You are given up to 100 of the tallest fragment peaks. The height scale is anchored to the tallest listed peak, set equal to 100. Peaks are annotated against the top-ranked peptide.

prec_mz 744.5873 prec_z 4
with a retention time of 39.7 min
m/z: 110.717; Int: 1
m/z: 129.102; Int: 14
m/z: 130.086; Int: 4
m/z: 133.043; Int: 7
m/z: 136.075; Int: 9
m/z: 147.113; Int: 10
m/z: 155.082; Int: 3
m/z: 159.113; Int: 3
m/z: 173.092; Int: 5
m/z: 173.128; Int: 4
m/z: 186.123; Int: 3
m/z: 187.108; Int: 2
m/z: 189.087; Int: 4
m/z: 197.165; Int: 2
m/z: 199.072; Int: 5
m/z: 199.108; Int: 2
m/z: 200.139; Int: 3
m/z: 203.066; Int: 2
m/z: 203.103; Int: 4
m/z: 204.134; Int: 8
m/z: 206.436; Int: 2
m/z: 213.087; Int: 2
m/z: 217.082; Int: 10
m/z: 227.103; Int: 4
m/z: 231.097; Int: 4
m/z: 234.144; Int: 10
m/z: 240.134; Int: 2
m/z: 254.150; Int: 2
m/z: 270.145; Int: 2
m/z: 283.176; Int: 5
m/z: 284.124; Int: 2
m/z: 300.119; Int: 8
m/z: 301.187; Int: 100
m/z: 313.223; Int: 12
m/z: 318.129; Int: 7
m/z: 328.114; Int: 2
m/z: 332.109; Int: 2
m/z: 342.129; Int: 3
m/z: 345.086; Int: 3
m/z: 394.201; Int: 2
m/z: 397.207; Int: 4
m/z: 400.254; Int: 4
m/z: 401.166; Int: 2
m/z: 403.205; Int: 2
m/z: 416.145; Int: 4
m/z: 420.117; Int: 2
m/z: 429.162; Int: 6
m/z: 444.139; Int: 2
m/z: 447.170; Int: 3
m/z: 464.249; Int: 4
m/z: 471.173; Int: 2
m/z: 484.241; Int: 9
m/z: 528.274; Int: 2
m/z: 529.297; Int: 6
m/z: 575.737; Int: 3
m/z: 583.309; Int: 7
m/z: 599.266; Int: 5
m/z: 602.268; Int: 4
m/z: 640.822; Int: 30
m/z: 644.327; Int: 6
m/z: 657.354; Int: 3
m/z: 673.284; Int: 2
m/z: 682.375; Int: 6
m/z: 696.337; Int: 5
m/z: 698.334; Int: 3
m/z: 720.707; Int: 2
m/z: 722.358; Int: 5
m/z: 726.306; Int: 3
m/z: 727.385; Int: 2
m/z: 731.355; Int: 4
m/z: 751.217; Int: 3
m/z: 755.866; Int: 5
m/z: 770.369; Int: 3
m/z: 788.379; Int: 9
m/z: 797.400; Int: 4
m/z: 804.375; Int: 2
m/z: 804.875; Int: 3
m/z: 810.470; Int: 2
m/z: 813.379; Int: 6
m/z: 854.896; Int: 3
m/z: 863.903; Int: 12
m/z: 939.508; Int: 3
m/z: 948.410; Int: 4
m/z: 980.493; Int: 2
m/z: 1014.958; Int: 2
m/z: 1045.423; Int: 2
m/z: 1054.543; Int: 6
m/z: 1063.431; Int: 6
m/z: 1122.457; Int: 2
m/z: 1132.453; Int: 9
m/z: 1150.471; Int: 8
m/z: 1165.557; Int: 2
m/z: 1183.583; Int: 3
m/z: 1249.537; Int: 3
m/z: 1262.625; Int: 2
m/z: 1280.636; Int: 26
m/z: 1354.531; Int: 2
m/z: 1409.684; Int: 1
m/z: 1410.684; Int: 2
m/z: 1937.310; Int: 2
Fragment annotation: 147.113 (y1 +K) | 234.144 (y2 +S) | 397.207 (y3 +Y) | 199.108 (y3++) | 484.241 (y4 +S) | 583.309 (y5 +V) | 682.375 (y6 +V) | 810.470 (y7 +K) | 939.508 (y8 +E) | 1054.543 (y9 +D) | 1183.583 (y10 +E) | 1280.636 (y11 +P) | 640.822 (y11++) | 1409.684 (y12 +E) | 755.866 (y13++ +T) | 813.379 (y14++ +D) | 863.903 (y15++ +T) | 200.139 (b2 +KA) | 313.223 (b3 +I) | 400.254 (b4 +S) | 529.297 (b5 +E) | 644.327 (b6 +D) | 731.355 (b7 +S) | 788.379 (b8 +G) | 948.410 (b9 +C(+57.02)) | 1063.431 (b10 +D) | 1150.471 (b11 +S) | 575.737 (b11++) | 1249.537 (b12 +V) | 129.102 (y1-H2O) | 130.086 (y1-NH3) | 1262.625 (y11-H2O) | 696.337 (y12-H2O++) | 804.375 (y14-H2O++) | 854.896 (y15-H2O++) | 770.369 (b8-H2O) | 1045.423 (b10-H2O) | 1132.453 (b11-H2O) | 159.113 (int. SV-CO) | 187.108 (int. SV) | 189.087 (int. SE-CO) | 199.072 (int. SE-H2O) | 203.066 (int. DS) | 203.103 (int. TE-CO) | 213.087 (int. TE-H2O) | 217.082 (int. SE) | 227.103 (int. EP) | 231.097 (int. TE) | 300.119 (int. TDT-H2O) | 318.129 (int. TDT) | 332.109 (int. SED) | 342.129 (int. PED) | 420.117 (int. DSGC(+57.02)) | 447.170 (int. TDTE) | 471.173 (int. EPED) | 599.266 (int. PEDEK) | 698.334 (int. PEDEKV) | 133.043 (immonium C(cam)) | 136.075 (immonium Y) | 804.875 (y14-H2O++ 13C) | 1410.684 (y12 13C)
Leading candidate: KAISEDSGC(+57.02)DSVTDTEPEDEKVVSYSK [confident, 99%]
Modifications: carbamidomethylation on C9
Formula: C122H195N31O53S
Calculated mass: 2974.3237 Da
Precursor error: -1.2 ppm
Source protein: Phosphoinositide 3-kinase adapter protein 1 (PIK3AP1, Q6ZUJ8)
Position in protein: 139-165
Order not fixed by the main ion series: K1-A2

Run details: Organism(s): Homo sapiens. Sample details: clinical group: histologically normal; time: adult; material: pancreas; extract: basic reversed-phase peptide fractionation; method: basic reversed-phase fractionation, LTQ Orbitrap Elite; fraction: 12. Protease for the digest: trypsin. These are HCD spectra.